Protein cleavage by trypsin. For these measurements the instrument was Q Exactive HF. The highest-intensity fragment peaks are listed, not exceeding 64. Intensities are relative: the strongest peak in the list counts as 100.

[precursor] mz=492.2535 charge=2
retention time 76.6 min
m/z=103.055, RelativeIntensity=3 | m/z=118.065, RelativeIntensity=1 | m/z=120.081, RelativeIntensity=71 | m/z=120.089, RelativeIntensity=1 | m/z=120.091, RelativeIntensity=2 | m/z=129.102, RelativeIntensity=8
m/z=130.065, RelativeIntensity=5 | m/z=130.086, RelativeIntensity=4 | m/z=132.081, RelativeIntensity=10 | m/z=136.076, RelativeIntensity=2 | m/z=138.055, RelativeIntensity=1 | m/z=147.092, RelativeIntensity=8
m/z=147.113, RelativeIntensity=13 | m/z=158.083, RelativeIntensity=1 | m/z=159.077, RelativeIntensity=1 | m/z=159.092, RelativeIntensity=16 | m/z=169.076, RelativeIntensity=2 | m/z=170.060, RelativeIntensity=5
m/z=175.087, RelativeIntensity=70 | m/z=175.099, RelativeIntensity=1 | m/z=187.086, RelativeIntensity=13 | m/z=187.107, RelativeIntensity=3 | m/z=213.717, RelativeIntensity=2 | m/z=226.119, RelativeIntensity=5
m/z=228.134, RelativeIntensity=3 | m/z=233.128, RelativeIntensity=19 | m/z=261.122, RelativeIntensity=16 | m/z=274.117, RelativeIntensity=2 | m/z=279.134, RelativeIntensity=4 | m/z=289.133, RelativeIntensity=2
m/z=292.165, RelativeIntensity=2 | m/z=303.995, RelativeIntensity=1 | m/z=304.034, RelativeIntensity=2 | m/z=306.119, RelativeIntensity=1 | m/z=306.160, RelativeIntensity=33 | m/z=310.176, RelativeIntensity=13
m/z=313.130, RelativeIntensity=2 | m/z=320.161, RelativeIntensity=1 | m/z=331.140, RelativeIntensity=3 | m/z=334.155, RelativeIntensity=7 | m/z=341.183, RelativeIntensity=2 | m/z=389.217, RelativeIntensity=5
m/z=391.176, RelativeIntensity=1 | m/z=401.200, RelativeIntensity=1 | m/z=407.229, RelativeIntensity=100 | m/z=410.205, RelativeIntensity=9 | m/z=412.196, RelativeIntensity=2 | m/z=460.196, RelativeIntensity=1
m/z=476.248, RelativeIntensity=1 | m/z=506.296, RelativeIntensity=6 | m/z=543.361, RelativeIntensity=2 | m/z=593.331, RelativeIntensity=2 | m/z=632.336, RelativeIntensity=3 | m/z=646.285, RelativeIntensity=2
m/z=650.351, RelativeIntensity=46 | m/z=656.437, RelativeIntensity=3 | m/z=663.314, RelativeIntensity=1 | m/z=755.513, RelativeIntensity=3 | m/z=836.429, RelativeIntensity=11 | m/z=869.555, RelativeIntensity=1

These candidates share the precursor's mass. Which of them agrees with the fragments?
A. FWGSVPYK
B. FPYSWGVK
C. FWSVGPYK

A; FWGSVPYK.

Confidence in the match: 0.99
Fragment matches: 147.113: y_1+ | 310.176: y_2+ | 407.229: y_3+ | 506.296: y_4+ | 593.331: y_5+ | 650.351: y_6+ | 836.429: y_7+ | 334.155: b_2+ | 391.176: b_3+ | 129.102: y_1-H2O+ | 130.086: y_1-NH3+ | 292.165: y_2-H2O+ | 389.217: y_3-H2O+ | 632.336: y_6-H2O+ | 410.205: y_7-NH3++ | 460.196: b_4-H2O+ | 306.160: a_2+ | 187.107: internal SV | 233.128: internal PY-CO | 261.122: internal PY | 313.130: internal WGS-H2O | 331.140: internal WGS | 341.183: internal GSVP | 120.081: imm. F | 136.076: imm. Y | 159.092: imm. W